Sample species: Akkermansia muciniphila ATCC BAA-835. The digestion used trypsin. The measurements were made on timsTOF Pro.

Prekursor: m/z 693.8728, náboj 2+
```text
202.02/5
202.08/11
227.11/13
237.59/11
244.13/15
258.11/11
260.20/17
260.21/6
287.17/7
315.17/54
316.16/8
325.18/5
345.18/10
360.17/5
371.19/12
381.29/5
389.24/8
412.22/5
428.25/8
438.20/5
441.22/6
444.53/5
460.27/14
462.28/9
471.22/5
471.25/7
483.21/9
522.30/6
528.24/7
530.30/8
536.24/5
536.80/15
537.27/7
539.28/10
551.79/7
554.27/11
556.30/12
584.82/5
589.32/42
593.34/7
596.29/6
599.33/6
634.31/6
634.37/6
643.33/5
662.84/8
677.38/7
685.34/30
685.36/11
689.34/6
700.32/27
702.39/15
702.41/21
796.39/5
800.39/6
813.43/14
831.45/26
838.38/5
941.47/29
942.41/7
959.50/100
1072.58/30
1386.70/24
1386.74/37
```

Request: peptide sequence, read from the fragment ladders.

For precursor m/z 693.8728 and charge 2+: neutral mass 1385.731 Da.

y series, C-terminal end first, starting from the mass of water plus a proton (19.018):
y2 260.20: +241.18 = a gap that may be K + L/I (this step gives no order)
y3 389.24: +129.04 = E
y4 460.27: +71.03 = A
y5 589.32: +129.05 = E
y6 702.41: +113.09 = L/I
y7 831.45: +129.04 = E
y8 959.50: +128.05 = Q
y9 1072.58: +113.08 = L/I
Gap between the last y ion and the whole peptide (MH+): 314.16 = a gap that may be K + W (this step gives no order)

b series, reading in from the N-terminus, initial value a proton (1.007):
b2 202.08: +201.07 = a gap that may be N + S (this step gives no order)
b3 315.17: +113.09 = L/I
b4 428.25: +113.08 = L/I
b5 556.30: +128.05 = Q
b6 685.34: +129.04 = E

Result: <gap 201.07>LLQELEAE<gap 241.18>, incomplete where a mass is shown. Read L as L or I.

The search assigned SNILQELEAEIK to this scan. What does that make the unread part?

SN weighs 201.075, for the gap of 201.07.
IK weighs 241.179, for the gap of 241.18.
Total: 1385.740 Da calculated, 1385.731 Da from the precursor.

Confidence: 0.99
Ion assignments: [(959.50, "y8"), (315.17, "b3"), (589.32, "y5"), (1386.74, "precursor"), (685.34, "b6"), (1072.58, "y9"), (831.45, "y7"), (702.41, "y6"), (260.20, "y2"), (536.80, "y9++"), (460.27, "y4"), (813.43, "y7-H2O"), (556.30, "b5"), (371.19, "internal LQE"), (258.11, "internal QE"), (685.36, "precursor-NH3++"), (202.08, "b2"), (539.28, "b5-NH3"), (389.24, "y3"), (428.25, "b4"), (471.25, "y8-H2O++"), (287.17, "a3"), (593.34, "y10++"), (584.82, "y10-NH3++")]